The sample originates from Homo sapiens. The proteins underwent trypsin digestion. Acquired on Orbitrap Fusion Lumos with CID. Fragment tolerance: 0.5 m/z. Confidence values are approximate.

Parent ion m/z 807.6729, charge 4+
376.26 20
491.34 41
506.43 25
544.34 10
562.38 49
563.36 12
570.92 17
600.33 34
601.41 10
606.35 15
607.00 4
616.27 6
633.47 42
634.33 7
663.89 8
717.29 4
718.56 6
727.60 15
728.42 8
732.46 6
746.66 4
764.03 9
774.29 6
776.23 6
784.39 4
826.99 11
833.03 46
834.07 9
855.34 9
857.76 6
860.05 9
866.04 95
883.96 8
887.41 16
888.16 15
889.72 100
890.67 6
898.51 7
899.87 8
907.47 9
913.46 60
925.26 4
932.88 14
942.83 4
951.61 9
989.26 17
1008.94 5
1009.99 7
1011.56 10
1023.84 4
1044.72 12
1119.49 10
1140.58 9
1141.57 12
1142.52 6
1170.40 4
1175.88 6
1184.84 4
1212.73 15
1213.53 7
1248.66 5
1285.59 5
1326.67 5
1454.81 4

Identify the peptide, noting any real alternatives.
1) (+229.16)-ELQPSNLEADQPLQAIMEMGAVAADK(+229.16): 99%

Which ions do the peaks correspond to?
562.38 y3, 833.03 b13++, 633.47 y4, 491.34 y2, 600.33 b3, 506.43 b7++, 376.26 y1, 570.92 b8++, 989.26 b16++, 887.41 y15++, 606.35 b9++, 932.88 b15++, 563.36 y3 isotope, 1044.72 y18++, 544.34 y3-H2O, 1011.56 b7, 601.41 b3 isotope, 1119.49 b18++, 951.61 y16++, 1140.58 b8, 663.89 b10++, 898.51 b6, 634.33 y4 isotope, 718.56 y12++, 616.27 y4-NH3, 732.46 y5, 1008.94 y17++, 1326.67 b10, 1248.66 b21++, 1454.81 b11, 1184.84 b19++, 784.39 b5

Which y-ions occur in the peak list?
y1, y2, y3, y4, y5, y12, y15, y16, y17 and y18.

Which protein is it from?
BAG family molecular chaperone regulator 3 (BAG3, O95817), residues 509 to 534.